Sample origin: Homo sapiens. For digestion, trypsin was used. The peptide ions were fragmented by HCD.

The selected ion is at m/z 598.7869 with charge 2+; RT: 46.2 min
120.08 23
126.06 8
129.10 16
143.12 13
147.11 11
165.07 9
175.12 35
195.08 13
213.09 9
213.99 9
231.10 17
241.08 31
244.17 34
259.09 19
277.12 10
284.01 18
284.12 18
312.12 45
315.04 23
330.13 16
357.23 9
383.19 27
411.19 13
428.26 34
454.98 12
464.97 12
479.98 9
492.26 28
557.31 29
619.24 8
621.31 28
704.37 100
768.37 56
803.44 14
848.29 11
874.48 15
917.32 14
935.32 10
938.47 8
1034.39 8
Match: EEAVFEAVM(ox)R
Estimated probability: 0.99
Modifications: oxidation on M9
Calculated mass: 1195.5543 Da
Bonds covered: 6 of 9
Measured neutral mass: 1195.559 Da
Stretches of unproven order: A7-M9
Peak annotations: {"120.08": "immonium F", "175.12": "y1+", "231.10": "a2+", "241.08": "b2-H2O+", "259.09": "b2+", "312.12": "b3-H2O+", "330.13": "b3+", "357.23": "y3-CH4SO+", "411.19": "b4-H2O+", "428.26": "y4-CH4SO+", "492.26": "y4+", "557.31": "y5-CH4SO+", "621.31": "y5+", "704.37": "y6-CH4SO+", "768.37": "y6+", "803.44": "y7-CH4SO+", "874.48": "y8-CH4SO+", "938.47": "y8+"}